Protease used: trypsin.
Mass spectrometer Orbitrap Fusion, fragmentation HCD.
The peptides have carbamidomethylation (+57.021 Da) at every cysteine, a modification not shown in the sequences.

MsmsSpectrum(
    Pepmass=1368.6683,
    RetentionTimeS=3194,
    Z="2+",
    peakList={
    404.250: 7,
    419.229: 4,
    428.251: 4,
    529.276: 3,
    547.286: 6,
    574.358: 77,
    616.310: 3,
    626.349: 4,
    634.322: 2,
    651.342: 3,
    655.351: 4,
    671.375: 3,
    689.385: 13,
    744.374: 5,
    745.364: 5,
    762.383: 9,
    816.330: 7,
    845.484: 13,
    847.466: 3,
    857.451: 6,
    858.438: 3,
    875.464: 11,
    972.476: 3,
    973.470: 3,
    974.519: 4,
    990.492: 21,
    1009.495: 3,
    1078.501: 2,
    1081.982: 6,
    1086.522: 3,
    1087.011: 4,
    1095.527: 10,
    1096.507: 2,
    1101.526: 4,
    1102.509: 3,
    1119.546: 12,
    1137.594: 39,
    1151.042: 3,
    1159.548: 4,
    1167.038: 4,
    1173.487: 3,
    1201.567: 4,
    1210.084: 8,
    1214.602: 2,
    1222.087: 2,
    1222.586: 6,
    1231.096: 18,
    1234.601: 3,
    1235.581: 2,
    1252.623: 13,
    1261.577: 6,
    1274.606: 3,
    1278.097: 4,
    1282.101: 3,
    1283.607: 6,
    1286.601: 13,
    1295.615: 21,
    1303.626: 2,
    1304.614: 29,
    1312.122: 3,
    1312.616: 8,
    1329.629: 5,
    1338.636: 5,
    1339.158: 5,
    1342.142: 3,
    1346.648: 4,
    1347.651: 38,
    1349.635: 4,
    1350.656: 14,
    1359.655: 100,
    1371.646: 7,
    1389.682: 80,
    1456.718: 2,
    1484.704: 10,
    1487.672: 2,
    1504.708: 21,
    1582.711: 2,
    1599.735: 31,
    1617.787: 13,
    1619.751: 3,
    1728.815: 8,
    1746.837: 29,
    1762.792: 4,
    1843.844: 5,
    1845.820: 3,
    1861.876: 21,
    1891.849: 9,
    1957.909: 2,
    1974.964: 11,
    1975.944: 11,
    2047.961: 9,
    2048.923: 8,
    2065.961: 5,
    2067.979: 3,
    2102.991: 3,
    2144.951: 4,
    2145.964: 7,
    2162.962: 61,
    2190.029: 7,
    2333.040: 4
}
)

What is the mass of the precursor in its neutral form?
First m/z − 1.00728, then × 2: 2735.322 Da.

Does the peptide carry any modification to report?
Negative.

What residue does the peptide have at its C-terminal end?
Lysine [K].

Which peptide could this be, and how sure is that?
LGFTQSQIDEIDHDYERDGLKEK
Certainty: 99%
Other possibilities: none close

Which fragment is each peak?
y3 = 404.250; b4 = 419.229; internal-GLKE = 428.251; b5-H2O = 529.276; b5 = 547.286; y5 = 574.358; b6-H2O = 616.310; b6 = 634.322; y6-H2O = 671.375; y6 = 689.385; b7-H2O = 744.374; b7-NH3 = 745.364; b7 = 762.383; y7 = 845.484; a8 = 847.466; b8-H2O = 857.451; b8-NH3 = 858.438; b8 = 875.464; b9-H2O = 972.476; b9-NH3 = 973.470; y8 = 974.519; b9 = 990.492; b18²⁺ = 1081.982; y18-H2O²⁺ = 1086.522; y18-NH3²⁺ = 1087.011; y18²⁺ = 1095.527; b10-H2O = 1101.526; b10-NH3 = 1102.509; b10 = 1119.546; y9 = 1137.594; y19-NH3²⁺ = 1151.042; y19²⁺ = 1159.548; b20²⁺ = 1167.038; y20-NH3²⁺ = 1201.567; y20²⁺ = 1210.084; b11-H2O = 1214.602; b21-H2O²⁺ = 1222.087; b21-NH3²⁺ = 1222.586; b21²⁺ = 1231.096; y10-H2O = 1234.601; y10-NH3 = 1235.581; y10 = 1252.623; y21-H2O²⁺ = 1274.606; y21²⁺ = 1283.607; b22-H2O²⁺ = 1286.601; b22²⁺ = 1295.615; y22-NH3²⁺ = 1303.626; y22²⁺ = 1312.122; y22²⁺ 13C = 1312.616; b12-H2O = 1329.629; b12 = 1347.651; precursor-H2O²⁺ = 1359.655; y11-H2O = 1371.646; y11 = 1389.682; a13 = 1456.718; b13 = 1484.704; y12-NH3 = 1487.672; y12 = 1504.708; b14-NH3 = 1582.711; b14 = 1599.735; y13 = 1617.787; y14-H2O = 1728.815; y14 = 1746.837; b15 = 1762.792; y15-H2O = 1843.844; y15 = 1861.876; b16 = 1891.849; y16-NH3 = 1957.909; y16 = 1974.964; b17 = 2047.961; y17 = 2102.991; b18-H2O = 2144.951; b18-NH3 = 2145.964; b18 = 2162.962; y18 = 2190.029; b20 = 2333.040